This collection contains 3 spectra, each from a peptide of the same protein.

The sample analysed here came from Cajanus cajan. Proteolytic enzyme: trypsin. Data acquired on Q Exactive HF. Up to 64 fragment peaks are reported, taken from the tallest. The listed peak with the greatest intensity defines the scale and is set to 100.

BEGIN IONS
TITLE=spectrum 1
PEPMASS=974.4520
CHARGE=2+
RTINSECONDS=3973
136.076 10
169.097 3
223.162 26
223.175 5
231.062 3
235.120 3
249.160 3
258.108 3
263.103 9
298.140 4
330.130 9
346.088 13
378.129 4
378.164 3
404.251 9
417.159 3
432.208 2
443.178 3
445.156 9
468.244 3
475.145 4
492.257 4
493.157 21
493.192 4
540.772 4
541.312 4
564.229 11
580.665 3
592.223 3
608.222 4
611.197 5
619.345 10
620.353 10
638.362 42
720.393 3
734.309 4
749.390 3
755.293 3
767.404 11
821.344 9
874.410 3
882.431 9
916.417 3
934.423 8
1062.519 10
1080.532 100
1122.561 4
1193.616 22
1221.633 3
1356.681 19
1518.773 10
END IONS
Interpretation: FDDDVYLPTDEPHGSIK (very strong, 99%)
Peak assignments: 1080.532 -> y10, 638.362 -> y6, 1193.616 -> y11, 493.157 -> b4, 1356.681 -> y12, 346.088 -> internal DDD, 564.229 -> a5, 767.404 -> y7, 1062.519 -> y10-H2O, 620.353 -> y6-H2O, 136.076 -> Y immonium, 404.251 -> y4, 263.103 -> b2, 882.431 -> y8, 330.130 -> internal DDV, 445.156 -> internal DDDV, 493.192 -> internal DDVY, 378.129 -> b3, 492.257 -> internal PHGSI, 475.145 -> b4-H2O, 541.312 -> y5, 540.772 -> y10++, 378.164 -> internal DVY, 749.390 -> y7-H2O, 755.293 -> b6, 592.223 -> b5, 443.178 -> internal PTDE, 235.120 -> internal PH, 231.062 -> internal DD

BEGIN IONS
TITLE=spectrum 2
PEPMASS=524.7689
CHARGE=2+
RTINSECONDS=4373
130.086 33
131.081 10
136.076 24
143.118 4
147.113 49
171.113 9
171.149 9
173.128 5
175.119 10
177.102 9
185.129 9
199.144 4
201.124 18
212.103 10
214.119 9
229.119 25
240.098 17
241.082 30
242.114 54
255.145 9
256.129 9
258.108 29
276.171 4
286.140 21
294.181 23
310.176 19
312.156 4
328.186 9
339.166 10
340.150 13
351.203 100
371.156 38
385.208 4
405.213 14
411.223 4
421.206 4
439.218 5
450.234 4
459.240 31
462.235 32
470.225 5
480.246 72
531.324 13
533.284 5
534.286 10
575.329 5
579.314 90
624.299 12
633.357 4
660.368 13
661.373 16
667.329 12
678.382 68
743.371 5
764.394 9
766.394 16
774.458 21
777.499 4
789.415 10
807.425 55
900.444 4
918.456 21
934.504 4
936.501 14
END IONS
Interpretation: (ac)-AQEVVEGFK (very strong, 99%)
Peak assignments: 351.203 -> y3, 579.314 -> y5, 480.246 -> y4, 678.382 -> y6, 807.425 -> y7, 242.114 -> b2, 147.113 -> y1, 371.156 -> b3, 130.086 -> y1-NH3, 462.235 -> y4-H2O, 459.240 -> y8-H2O++, 258.108 -> internal QE, 229.119 -> internal EV, 294.181 -> y2, 918.456 -> y8-NH3, 286.140 -> internal VEG, 201.124 -> internal EV-CO, 240.098 -> internal QE-H2O, 660.368 -> y6-H2O, 789.415 -> y7-H2O, 171.149 -> internal VV-CO, 328.186 -> internal EVV, 214.119 -> a2, 470.225 -> b4, 199.144 -> internal VV, 276.171 -> y2-H2O, 385.208 -> internal VVEG
Apparently also in the isolation window: LGIVDIEYK (2+), giving 171.113 -> b2, 310.176 -> y2, 439.218 -> y3, 667.329 -> y5, 766.394 -> y6, 936.501 -> y8

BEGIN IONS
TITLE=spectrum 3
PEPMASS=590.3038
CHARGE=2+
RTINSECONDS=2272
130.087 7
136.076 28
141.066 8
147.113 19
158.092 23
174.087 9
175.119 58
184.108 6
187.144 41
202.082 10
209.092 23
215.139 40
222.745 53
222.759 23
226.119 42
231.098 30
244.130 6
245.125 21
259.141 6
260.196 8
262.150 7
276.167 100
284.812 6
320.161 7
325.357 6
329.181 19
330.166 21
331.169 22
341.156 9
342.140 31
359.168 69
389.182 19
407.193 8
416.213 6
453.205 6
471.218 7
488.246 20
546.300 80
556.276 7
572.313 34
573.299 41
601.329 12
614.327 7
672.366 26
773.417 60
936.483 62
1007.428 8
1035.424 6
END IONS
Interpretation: DKYTALPDTR (very strong, 99%)
Peak assignments: 276.167 -> y2, 936.483 -> y8, 773.417 -> y7, 175.119 -> y1, 226.119 -> b2-H2O, 136.076 -> Y immonium, 672.366 -> y6, 158.092 -> y1-NH3, 488.246 -> y4, 389.182 -> b3-H2O, 601.329 -> y5, 407.193 -> b3, 471.218 -> y4-NH3, 244.130 -> b2, 259.141 -> y2-NH3

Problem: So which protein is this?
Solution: Uricase (KK1_006267, A0A151U2U9).

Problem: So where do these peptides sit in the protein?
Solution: AQEVVEGFK (2-10), DKYTALPDTR (171-180), FDDDVYLPTDEPHGSIK (282-298).

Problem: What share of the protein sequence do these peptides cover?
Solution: 36/310 residues (12%).